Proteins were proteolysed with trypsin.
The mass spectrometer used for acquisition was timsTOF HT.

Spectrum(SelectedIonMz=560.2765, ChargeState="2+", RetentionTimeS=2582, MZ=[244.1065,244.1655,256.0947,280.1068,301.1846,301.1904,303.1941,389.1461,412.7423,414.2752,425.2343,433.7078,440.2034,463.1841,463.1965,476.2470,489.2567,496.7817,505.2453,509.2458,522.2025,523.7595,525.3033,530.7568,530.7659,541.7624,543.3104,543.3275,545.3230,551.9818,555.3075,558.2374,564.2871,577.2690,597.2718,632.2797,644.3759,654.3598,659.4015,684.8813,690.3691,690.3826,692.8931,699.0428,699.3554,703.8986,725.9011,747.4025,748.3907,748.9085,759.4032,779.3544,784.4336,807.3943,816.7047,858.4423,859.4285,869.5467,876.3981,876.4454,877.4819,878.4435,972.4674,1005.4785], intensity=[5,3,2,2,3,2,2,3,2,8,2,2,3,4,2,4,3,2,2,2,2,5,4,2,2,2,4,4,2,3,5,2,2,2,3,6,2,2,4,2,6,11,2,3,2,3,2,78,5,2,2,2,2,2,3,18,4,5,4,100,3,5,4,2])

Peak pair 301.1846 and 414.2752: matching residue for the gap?
Observed difference: 113.0906. Matching residue: leucine or isoleucine (L/I). Residue mass: 113.0841.

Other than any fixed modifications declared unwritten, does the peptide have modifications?
No reportable modification.

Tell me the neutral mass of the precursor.
Applying (m/z − 1.00728) × 2 yields 1118.538 Da.

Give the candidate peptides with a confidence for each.
GWEGFEIGPK
Match confidence: 99%

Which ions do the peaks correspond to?
244.1065: b_2
244.1655: y_2
301.1846: y_3
414.2752: y_4
463.1841: internal EGFE
525.3033: y_5-H2O
543.3104: y_5
690.3826: y_6
747.4025: y_7
858.4423: y_8-H2O
859.4285: y_8-NH3
876.3981: b_8
876.4454: y_8

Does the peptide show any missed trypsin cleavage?
The peptide contains none.